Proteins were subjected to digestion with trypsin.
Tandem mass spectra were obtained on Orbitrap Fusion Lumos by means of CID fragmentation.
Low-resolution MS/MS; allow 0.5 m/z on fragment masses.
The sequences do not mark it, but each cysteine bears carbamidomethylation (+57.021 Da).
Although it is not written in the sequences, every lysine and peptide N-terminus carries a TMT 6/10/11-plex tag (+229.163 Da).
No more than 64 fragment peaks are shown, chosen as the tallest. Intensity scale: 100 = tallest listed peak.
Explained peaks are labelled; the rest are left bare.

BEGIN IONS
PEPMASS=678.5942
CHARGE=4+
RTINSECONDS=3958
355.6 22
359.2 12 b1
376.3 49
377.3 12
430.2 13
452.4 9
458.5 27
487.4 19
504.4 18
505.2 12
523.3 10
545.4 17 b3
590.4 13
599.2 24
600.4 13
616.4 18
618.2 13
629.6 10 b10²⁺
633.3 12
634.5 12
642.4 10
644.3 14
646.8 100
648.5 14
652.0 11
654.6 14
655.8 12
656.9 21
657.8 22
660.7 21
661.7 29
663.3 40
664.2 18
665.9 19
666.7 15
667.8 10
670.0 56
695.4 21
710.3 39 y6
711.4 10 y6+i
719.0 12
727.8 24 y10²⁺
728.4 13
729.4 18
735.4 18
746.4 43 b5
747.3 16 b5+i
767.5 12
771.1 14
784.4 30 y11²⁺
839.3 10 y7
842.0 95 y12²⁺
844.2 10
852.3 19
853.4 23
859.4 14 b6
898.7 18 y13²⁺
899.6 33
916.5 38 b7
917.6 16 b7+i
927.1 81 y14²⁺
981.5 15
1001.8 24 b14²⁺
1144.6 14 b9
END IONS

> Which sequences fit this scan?
EGESNLGLDLEEKEPGDHER [99%]

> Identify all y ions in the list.
y6, y7, y10, y11, y12, y13 and y14.

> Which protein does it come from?
Small integral membrane protein 24 (SMIM24, O75264), residues 105 to 124.

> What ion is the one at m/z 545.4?
m/z 545.4 = b3; the first 3 residues (EGE), charge 1+.

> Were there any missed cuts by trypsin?
The number of missed sites is 1: after K13.